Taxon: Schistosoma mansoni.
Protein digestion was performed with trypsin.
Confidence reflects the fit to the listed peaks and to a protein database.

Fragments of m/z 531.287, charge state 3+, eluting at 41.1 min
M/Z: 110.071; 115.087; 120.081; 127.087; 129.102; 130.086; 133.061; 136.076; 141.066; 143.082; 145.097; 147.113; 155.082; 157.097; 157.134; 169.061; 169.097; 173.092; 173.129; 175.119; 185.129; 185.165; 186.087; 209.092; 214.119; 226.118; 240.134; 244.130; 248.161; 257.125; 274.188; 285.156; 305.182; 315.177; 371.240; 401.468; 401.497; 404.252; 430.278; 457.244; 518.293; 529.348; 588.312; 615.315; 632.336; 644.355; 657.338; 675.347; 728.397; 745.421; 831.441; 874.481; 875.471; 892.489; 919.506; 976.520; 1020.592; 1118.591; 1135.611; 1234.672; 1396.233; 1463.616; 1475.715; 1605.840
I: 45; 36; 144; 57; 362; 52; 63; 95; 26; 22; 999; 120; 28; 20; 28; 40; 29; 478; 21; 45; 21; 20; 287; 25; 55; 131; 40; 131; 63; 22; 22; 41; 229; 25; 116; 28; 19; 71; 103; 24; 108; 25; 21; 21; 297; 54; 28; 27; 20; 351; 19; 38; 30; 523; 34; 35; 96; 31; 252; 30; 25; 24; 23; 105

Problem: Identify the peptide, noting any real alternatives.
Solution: TAANVDKFLNNVGTK [near certain]

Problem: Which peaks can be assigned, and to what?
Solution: internal AA-CO = 115.09, imm(F) = 120.08, y1-H2O+ = 129.10, y1-NH3+ = 130.09, internal AA = 143.08, a2+ = 145.10, y1+ = 147.11, b2-H2O+ = 155.08, internal VG = 157.10, b2+ = 173.09, internal AN = 186.09, internal NV = 214.12, b3-H2O+ = 226.12, b3+ = 244.13, y2+ = 248.16, internal AAN = 257.13, internal ANV = 285.16, y3+ = 305.18, y4+ = 404.25, b5+ = 457.24, y5+ = 518.29, y6-NH3+ = 615.32, y6+ = 632.34, y7-NH3+ = 728.40, y7+ = 745.42, y8-H2O+ = 874.48, y8-NH3+ = 875.47, y8+ = 892.49, y9+ = 1020.59, y10-NH3+ = 1118.59, y10+ = 1135.61, y11+ = 1234.67

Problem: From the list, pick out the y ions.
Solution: y1, y2, y3, y4, y5, y6, y7, y8, y9, y10 and y11.

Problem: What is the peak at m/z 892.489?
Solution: m/z 892.489 = y8+; the last 8 residues (FLNNVGTK), charge 1+.